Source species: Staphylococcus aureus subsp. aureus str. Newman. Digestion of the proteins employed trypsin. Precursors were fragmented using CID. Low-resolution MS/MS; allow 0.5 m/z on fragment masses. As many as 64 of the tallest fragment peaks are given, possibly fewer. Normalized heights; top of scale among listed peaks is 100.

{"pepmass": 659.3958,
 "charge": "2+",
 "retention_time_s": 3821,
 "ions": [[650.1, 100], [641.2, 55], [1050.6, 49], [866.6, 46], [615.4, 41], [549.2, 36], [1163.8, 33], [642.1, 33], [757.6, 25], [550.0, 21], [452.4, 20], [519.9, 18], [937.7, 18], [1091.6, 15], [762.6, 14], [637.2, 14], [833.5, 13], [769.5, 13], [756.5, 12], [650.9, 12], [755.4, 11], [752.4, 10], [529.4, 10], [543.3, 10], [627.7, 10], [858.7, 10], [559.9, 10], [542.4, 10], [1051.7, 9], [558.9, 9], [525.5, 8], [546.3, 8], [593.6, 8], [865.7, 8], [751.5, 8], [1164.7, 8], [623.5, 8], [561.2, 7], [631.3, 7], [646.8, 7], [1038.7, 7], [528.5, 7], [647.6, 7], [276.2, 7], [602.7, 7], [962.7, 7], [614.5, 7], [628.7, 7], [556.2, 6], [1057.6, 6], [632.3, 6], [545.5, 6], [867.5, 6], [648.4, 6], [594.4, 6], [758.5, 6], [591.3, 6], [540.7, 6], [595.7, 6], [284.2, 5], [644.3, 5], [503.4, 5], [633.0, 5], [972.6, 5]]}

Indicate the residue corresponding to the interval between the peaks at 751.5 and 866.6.
Gap 115.1: aspartate (D), residue mass 115.0.

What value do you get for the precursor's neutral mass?
The calculation (m/z − 1.00728) × 2 returns 1316.777 Da.

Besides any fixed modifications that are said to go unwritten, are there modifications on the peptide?
Yes, record a heavy SILAC label on R2 and a heavy SILAC label on K11.

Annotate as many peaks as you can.
452.4 is y4; 284.2 is y5²⁺ +D; 1038.7 is y9; 519.9 is y9²⁺; 751.5 is b6; 866.6 is b7 +D; 1050.6 is b9 +AL; 1163.8 is b10 +I; 937.7 is y8 or b8; 650.1 is p-H2O²⁺; 867.5 is b7 iso1; 1051.7 is b9 iso1; 1164.7 is b10 iso1

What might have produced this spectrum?
1. LR[Label:13C(6)15N(4)]TQIEDALIK[Label:13C(6)15N(2)] (high, 98%)

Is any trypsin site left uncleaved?
Zero.